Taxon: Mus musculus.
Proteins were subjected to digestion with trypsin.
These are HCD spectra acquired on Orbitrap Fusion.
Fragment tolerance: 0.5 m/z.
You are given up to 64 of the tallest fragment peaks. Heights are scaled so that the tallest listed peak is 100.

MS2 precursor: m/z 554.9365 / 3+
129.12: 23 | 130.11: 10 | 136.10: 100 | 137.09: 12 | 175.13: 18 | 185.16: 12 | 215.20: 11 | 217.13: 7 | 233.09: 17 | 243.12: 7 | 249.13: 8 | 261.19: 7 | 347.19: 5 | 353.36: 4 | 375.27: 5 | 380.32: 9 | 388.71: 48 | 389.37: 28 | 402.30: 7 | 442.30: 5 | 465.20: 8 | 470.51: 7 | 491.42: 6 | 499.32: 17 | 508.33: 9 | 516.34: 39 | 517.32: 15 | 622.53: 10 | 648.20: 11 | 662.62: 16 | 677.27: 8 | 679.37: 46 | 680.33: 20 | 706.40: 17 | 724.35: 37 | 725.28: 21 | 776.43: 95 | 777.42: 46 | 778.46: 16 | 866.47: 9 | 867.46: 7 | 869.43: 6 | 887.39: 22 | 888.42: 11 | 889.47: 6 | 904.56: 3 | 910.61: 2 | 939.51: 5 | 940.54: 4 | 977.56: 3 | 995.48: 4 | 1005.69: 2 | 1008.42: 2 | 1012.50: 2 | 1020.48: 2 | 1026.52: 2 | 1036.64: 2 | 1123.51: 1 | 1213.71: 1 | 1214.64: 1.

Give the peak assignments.
175.13 -> y1 +R; 402.30 -> y3 +NL; 516.34 -> y4 +N; 679.37 -> y5 +Y; 776.43 -> y6 +P; 388.71 -> y6++; 939.51 -> y7 +Y; 470.51 -> y7++; 508.33 -> b4; 724.35 -> b6 +SE; 887.39 -> b7 +Y; 499.32 -> y4-NH3; 243.12 -> b2-NH3; 706.40 -> b6-H2O; 869.43 -> b7-H2O; 622.53 -> b10-H2O++; 136.10 -> Imm-Y; 517.32 -> y4 isotope; 680.33 -> y5 isotope; 725.28 -> b6 isotope; 777.42 -> y6 isotope; 888.42 -> b7 isotope

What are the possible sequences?
KMTFSEYPYNNLR (99%)

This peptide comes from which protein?
Cyclin-dependent kinase 11B (Cdk11b, P24788), residues 662 to 674.

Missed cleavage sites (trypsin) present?
The chain stayed uncut after K1, which makes 1.